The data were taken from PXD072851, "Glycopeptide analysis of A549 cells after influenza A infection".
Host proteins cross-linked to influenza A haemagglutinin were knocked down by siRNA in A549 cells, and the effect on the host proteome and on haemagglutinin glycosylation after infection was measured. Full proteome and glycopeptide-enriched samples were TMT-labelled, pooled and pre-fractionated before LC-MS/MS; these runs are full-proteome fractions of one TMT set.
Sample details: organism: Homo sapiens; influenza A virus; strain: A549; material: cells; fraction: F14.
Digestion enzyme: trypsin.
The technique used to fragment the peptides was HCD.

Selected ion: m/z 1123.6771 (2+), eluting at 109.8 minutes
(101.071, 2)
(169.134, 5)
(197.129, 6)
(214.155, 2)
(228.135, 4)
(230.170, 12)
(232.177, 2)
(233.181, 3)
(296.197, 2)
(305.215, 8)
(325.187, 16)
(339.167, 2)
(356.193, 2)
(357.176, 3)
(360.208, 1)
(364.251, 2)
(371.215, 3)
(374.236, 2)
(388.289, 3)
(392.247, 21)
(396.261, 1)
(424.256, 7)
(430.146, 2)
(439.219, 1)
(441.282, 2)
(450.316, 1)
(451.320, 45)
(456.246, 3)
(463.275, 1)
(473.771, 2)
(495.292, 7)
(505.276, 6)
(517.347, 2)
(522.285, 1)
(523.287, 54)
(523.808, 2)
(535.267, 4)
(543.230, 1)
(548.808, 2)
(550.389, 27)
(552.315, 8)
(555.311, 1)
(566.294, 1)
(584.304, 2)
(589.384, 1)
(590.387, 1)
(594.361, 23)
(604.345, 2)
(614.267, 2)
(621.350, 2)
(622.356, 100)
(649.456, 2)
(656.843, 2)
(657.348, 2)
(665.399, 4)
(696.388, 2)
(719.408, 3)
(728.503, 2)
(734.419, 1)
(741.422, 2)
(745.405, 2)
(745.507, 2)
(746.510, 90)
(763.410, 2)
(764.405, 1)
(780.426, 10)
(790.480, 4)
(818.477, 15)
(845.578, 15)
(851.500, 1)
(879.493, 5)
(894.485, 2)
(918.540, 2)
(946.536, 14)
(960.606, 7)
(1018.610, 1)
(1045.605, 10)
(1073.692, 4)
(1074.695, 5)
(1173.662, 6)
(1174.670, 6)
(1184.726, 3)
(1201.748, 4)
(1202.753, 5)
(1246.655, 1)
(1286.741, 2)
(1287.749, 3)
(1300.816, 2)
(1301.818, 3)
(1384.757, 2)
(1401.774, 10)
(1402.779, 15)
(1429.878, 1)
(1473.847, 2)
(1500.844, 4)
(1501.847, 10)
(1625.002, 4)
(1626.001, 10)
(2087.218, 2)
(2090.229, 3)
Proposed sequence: [TMTpro]-SMVPVQVQLDVPVVK[TMTpro] [0.99]
Calculated monoisotopic mass: 2245.3365 Da
Explained intensity: 82%
Backbone bonds with an ion: 14 of 14
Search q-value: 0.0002
Precursor neutral mass: 2245.340 Da
Residues the ladder does not order: none
Marked peaks:
b3+	622.356
y4+	746.510
b2+	523.287
y1+	451.320
y2+	550.389
a3+	594.361
b1+	392.247
internal PVQ	325.187
y5+	845.578
b10+ 13C	1402.779
b5+	818.477
b6+	946.536
b7+	1045.605
b10+	1401.774
whole tag	305.215
internal PVQVQ	552.315
a2+	495.292
y6+	960.606
internal VPVQ	424.256
internal VP	197.129
b8+ 13C	1174.670
b2-H2O+	505.276
b8+	1173.662
y8+ 13C	1202.753
internal VP-CO	169.134
y7+ 13C	1074.695
b11+	1500.844
y7+	1073.692
y12+	1625.002
internal PVQVQL	665.399
a5+	790.480
y8+	1201.748
internal VQ	228.135
b9+ 13C	1287.749
b4+	719.408
internal VQLD	456.246
y8-NH3+	1184.726
internal QLD	357.176
b9+	1286.741
imm Q	101.071
internal QVQ	356.193
internal VPV	296.197
a6+	918.540
a1+	364.251
y4-H2O+	728.503
y3+	649.456
y9+	1300.816
b3-H2O+	604.345
b10-NH3+	1384.757